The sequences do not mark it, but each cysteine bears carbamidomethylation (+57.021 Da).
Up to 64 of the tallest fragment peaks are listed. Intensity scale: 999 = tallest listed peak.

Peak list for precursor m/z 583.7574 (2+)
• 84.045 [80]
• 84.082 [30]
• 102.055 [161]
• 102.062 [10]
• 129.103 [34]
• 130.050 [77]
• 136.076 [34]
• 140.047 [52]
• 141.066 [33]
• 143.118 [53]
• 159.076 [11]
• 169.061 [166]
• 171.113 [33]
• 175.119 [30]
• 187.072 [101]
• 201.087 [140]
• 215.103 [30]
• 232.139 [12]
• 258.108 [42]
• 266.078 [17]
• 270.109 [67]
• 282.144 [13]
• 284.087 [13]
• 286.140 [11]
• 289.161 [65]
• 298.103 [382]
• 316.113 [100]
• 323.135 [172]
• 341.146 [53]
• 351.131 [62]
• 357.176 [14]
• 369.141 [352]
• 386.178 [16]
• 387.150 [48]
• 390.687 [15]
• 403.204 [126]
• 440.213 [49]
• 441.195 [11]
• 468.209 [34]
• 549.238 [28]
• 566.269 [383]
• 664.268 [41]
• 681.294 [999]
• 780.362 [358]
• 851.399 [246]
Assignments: 175.12 y1 +R; 232.14 y2 +G; 289.16 y3 +G; 403.20 y4 +N; 566.27 y5 +Y; 681.29 y6 +D; 341.15 y6²⁺; 780.36 y7 +V; 390.69 y7²⁺; 851.40 y8 +A; 187.07 b2 +EG; 316.11 b3 +E; 387.15 b4 +A; 386.18 y4-NH3; 549.24 y5-NH3; 664.27 y6-NH3; 169.06 b2-H2O; 298.10 b3-H2O; 369.14 b4-H2O; 468.21 b5-H2O; 102.06 a1; 159.08 a2; 143.12 AV-CO internal; 171.11 AV internal; 201.09 EA internal; 215.10 VD internal; 258.11 GEA internal; 286.14 AVD internal; 357.18 GEAV internal; 84.05 imm. E-H2O; 136.08 imm. Y
Top candidate: EGEAVDYNGGR [0.99]
Elemental formula: C47H71N15O20
Calculated mass: 1165.5000 Da
Mass error: +0.2 ppm
Protein's organism: Nematostella vectensis
Neutral mass: 1165.500 Da

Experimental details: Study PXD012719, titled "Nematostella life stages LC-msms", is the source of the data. Organism of origin: Nematostella vectensis. The digest was prepared with trypsin. Measurements were performed with Q Exactive as the instrument. These are deconvoluted peaks, so an ion of higher charge, the precursor included, can appear at its 1+ m/z.